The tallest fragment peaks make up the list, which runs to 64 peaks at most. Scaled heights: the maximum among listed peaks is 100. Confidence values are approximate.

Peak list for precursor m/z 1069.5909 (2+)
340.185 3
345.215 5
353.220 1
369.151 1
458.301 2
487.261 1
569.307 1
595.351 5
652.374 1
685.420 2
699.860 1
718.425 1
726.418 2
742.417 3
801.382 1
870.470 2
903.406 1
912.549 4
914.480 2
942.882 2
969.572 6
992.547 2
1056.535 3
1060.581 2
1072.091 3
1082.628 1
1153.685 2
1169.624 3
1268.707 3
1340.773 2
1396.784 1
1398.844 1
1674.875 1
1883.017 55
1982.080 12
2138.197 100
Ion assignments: internal-PIE 340.185; y3 345.215; b4 353.220; y4 458.301; b6 595.351; y6 685.420; b7 742.417; b9 870.470; y9 912.549; y10 969.572; b11 1056.535; precursor-H2O++ 1060.581; y12 1153.685; b12 1169.624; y13 1268.707; y15 1396.784; y19 1883.017; y20 1982.080; precursor 2138.197
Interpretation: GVVPIEFGADALGGAVNLITPK (confidence 0.99)
Modified residues: none
Formula: C98H160N24O29
Error: -5.2 ppm
Intensity explained: 90%
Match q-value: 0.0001
From protein: TonB-dependent receptor, plug (Fjoh_3179, A5FF33)
Location: 212-233
Taxon: Flavobacterium johnsoniae
Residues whose order the peaks leave open: G1-V2, I5-E6, G8-A9, G14-V16, N17-L18, T20-K22

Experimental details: In terms of species, the sample is from Flavobacterium johnsoniae. Proteolysis was carried out with trypsin. Data were collected on timsTOF Pro.